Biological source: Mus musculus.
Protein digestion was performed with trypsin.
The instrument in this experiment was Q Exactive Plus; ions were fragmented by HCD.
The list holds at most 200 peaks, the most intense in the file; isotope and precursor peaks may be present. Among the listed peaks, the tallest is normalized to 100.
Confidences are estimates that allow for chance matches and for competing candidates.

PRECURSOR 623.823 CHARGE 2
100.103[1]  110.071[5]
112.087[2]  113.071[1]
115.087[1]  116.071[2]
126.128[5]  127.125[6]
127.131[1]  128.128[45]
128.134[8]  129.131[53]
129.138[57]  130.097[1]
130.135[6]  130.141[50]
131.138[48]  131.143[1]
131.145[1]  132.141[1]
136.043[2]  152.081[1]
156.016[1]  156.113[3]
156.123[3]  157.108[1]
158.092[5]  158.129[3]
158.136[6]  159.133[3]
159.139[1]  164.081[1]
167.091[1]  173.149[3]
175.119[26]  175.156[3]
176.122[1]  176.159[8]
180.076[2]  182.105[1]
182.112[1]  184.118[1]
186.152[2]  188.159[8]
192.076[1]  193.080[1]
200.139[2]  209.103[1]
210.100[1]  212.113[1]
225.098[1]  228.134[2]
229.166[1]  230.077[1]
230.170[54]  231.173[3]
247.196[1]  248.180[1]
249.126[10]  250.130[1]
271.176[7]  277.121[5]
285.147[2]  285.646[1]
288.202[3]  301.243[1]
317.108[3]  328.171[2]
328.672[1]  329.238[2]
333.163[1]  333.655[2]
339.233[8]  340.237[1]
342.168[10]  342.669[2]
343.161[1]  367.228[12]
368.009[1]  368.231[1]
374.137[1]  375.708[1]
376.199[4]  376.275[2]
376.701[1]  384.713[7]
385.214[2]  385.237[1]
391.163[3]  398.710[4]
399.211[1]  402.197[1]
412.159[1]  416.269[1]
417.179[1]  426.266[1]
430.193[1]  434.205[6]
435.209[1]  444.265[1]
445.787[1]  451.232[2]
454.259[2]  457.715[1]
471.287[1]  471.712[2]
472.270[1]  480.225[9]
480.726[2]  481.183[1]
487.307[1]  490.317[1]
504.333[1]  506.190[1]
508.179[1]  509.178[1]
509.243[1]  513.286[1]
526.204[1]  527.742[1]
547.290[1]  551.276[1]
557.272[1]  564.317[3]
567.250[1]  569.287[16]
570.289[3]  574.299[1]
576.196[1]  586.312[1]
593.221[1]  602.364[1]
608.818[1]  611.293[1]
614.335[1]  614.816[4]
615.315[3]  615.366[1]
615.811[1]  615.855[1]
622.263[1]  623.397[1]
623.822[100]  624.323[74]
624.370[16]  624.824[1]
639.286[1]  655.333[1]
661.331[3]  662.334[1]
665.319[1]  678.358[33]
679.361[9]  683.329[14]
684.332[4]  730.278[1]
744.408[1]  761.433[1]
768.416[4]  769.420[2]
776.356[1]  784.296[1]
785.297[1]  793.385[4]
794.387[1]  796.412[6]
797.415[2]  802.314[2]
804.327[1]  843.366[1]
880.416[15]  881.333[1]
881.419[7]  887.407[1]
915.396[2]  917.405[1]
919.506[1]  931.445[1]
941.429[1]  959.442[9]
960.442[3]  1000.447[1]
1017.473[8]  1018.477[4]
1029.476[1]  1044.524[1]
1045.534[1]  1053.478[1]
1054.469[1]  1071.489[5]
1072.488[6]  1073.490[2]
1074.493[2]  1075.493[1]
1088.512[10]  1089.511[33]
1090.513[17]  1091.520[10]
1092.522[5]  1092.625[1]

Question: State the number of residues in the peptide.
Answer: 8 residues.

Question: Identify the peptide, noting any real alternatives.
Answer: [+229.1629]-HSDNIM[+31.9898]IR, 0.90

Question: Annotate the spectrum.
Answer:
175.119: y1 +R
288.202: y2 +I
451.232: y3 +M[+31.9898]
564.317: y4 +I
678.358: y5 +N
793.385: y6 +D
880.416: y7 +S
367.228: b1 +[+229.1629]-H
454.259: b2 +S
569.287: b3 +D
683.329: b4 +N
342.168: b4^2
796.412: b5 +I
398.710: b5^2
959.442: b6 +M[+31.9898]
480.225: b6^2
157.108: y1-18
158.092: y1-17
271.176: y2-17
434.205: y3-17
547.290: y4-17
661.331: y5-17
776.356: y6-17
551.276: b3-18
665.319: b4-18
333.163: b4-18^2
333.655: b4-17^2
941.429: b6-18
471.712: b6-17^2
339.233: a1
426.266: a2
655.333: a4
768.416: a5
931.445: a6
614.816: parent-18^2
623.822: parent^2
200.139: internal NI-28
228.134: internal NI
230.077: internal DN
249.126: internal IM[+31.9898]-28
277.121: internal IM[+31.9898]
317.108: internal SDN
343.161: internal DNI
391.163: internal NIM[+31.9898]
430.193: internal SDNI
506.190: internal DNIM[+31.9898]
110.071: immonium H
112.087: immonium R-17
230.170: intact tag
126.128: reporter
127.125: reporter
127.131: reporter
128.128: reporter
128.134: reporter
129.131: reporter
129.138: reporter
130.135: reporter
130.141: reporter
131.138: reporter
131.143: reporter
131.145: reporter
132.141: reporter M+1
176.122: y1 M+1
231.173: intact tag M+1
250.130: internal IM[+31.9898]-28 M+1
340.237: a1 M+1
342.669: b4^2 M+1
368.231: b1 M+1
399.211: b5^2 M+1
435.209: y3-17 M+1
480.726: b6^2 M+1
570.289: b3 M+1
615.315: parent-18^2 M+1
624.323: parent^2 M+1
624.824: parent^2 M+2
662.334: y5-17 M+1
679.361: y5 M+1
684.332: b4 M+1
769.420: a5 M+1
794.387: y6 M+1
797.415: b5 M+1
881.419: y7 M+1
960.442: b6 M+1

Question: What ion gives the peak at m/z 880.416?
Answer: The peak at m/z 880.416 is assigned to y7, which represents the last 7 residues (SDNIMIR), charge 1+.

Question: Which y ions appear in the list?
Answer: y1, y2, y3, y4, y5, y6 and y7.

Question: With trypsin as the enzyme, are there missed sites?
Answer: Zero.

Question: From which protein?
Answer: Phosphatidylinositol 4,5-bisphosphate 3-kinase catalytic subunit delta isoform (Pik3cd, O35904), residues 894 to 901; it is shared, with other genes numbering 1.